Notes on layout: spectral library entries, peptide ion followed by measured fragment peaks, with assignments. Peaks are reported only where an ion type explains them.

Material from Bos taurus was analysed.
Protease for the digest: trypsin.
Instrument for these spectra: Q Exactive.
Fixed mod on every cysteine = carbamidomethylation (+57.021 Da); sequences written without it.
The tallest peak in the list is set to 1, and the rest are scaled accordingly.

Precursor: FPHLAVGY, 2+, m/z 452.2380
```
70.066: 0.38 [imm P]
72.081: 0.55 [imm V]
86.097: 1.00 [imm L/I]
110.071: 0.23 [imm H]
120.081: 0.45 [imm F]
136.075: 0.68 [imm Y]
182.081: 0.86 [y1]
235.118: 0.30 [PH internal]
239.102: 0.44 [y2]
251.149: 0.25 [HL internal]
382.187: 0.15 [b3]
419.239: 0.16 [PHLA internal]
566.308: 0.14 [b5]
```
Confidence: secure, 98%

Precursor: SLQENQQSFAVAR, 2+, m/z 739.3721
```
173.128: 0.67 [a2]
175.118: 0.19 [y1]
201.123: 0.18 [b2]
246.155: 0.37 [y2]
416.260: 0.35 [y4]
650.357: 0.78 [y6]
778.417: 0.50 [y7]
906.481: 0.43 [y8]
1020.512: 1.00 [y9]
1149.557: 0.71 [y10]
```
Confidence: secure, 99%

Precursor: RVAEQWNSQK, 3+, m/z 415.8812
```
101.071: 0.58 [imm Q]
102.055: 0.46 [imm E]
129.102: 1.00 [y1-H2O]
130.086: 0.48 [y1-NH3]
147.112: 0.47 [y1]
159.091: 0.89 [imm W]
327.213: 0.47 [b3]
362.202: 0.32 [y3]
428.262: 0.29 [a4]
456.254: 0.72 [b4]
476.245: 0.45 [y4]
584.315: 0.46 [b5]
662.324: 0.38 [y5]
```
Confidence: secure, 99%

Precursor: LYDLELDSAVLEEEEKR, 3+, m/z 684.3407
```
175.118: 0.26 [y1]
201.123: 0.41 [DL-CO internal]
215.138: 0.10 [LE-CO internal]
229.117: 0.41 [DL internal]
243.134: 0.20 [LE internal]
249.159: 0.82 [a2]
277.154: 0.18 [b2]
279.097: 0.09 [YD internal]
303.213: 0.20 [y2]
358.158: 0.34 [DLE internal]
392.180: 0.37 [b3]
561.296: 0.17 [y4]
690.340: 0.29 [y5]
819.382: 0.53 [y6]
932.465: 1.00 [y7]
1031.539: 0.52 [y8]
1102.568: 0.23 [y9]
1189.602: 0.46 [y10]
1304.626: 0.58 [y11]
1417.701: 0.20 [y12]
1418.708: 0.26 [y12 M+1]
```
Confidence: secure, 99%